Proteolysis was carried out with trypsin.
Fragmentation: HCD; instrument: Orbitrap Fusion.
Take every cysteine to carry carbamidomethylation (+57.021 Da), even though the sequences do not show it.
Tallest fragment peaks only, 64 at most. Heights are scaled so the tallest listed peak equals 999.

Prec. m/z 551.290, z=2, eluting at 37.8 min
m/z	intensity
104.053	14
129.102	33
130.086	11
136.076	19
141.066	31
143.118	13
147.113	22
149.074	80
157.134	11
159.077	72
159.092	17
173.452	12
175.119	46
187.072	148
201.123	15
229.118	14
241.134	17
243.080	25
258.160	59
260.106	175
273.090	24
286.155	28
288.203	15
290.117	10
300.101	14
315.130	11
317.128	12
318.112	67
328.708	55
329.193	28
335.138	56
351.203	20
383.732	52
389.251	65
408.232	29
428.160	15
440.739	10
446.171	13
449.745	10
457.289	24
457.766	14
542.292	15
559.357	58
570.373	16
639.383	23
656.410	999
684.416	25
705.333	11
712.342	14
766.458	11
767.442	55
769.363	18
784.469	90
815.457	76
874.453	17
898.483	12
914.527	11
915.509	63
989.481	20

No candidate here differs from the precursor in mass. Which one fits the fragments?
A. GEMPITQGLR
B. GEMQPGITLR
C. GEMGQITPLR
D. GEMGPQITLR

Candidate B: GEMQPGITLR. b and y ions that find a matching peak: 6 for A, 11 for B, 6 for C and 7 for D.

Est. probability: 99%
Identified fragments: 104.053 immonium M, 159.077 a2+, 175.119 y1+, 187.072 b2+, 260.106 internal MQ, 288.203 y2+, 290.117 a3+, 300.101 b3-H2O+, 318.112 b3+, 328.708 y6++, 383.732 y7-H2O++, 389.251 y3+, 428.160 b4-H2O+, 446.171 b4+, 449.745 y8-NH3++, 559.357 y5+, 639.383 y6-NH3+, 656.410 y6+, 766.458 y7-H2O+, 767.442 y7-NH3+, 784.469 y7+, 898.483 y8-NH3+, 915.509 y8+
Likely co-fragmented peptide: WVMNIKPGR [z=2] - 286.155 b2+, 329.193 y3+, 457.289 y4+, 570.373 y5+, 684.416 y6+, 815.457 y7+, 914.527 y8+